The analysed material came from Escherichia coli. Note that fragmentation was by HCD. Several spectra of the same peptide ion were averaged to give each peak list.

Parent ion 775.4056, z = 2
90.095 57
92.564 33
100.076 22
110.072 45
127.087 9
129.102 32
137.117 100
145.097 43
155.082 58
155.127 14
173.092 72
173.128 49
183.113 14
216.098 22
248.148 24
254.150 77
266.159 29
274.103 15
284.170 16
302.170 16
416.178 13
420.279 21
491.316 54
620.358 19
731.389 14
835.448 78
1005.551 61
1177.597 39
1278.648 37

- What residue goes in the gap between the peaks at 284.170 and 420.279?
  The two peaks differ by 136.109; this matches lysine (K) with a heavy SILAC label, residue mass 136.109.

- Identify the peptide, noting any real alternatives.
  ATVTGDGLSQEAK(+8)EK(+8)
ID confidence: 0.99

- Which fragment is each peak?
  137.117 is y1-H2O, 145.097 is a2, 155.082 is b2-H2O, 155.127 is y1, 173.092 is b2, 216.098 is int(SQ), 254.150 is b3-H2O, 266.159 is y2-H2O, 274.103 is int(TGD), 284.170 is y2, 302.170 is int(TVT), 416.178 is int(SQEA), 420.279 is y3, 491.316 is y4, 620.358 is y5, 731.389 is y6-NH3, 835.448 is y7, 1005.551 is y9, 1177.597 is y11, 1278.648 is y12

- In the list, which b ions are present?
  b2.

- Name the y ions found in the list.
  y1, y2, y3, y4, y5, y7, y9, y11 and y12.

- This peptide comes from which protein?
  Potassium binding protein Kbp (kbp, P0ADE6), residues 55 to 69.

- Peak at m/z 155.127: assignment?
  That's y1 at m/z 155.127, in other words the last residue (K), charge 1+.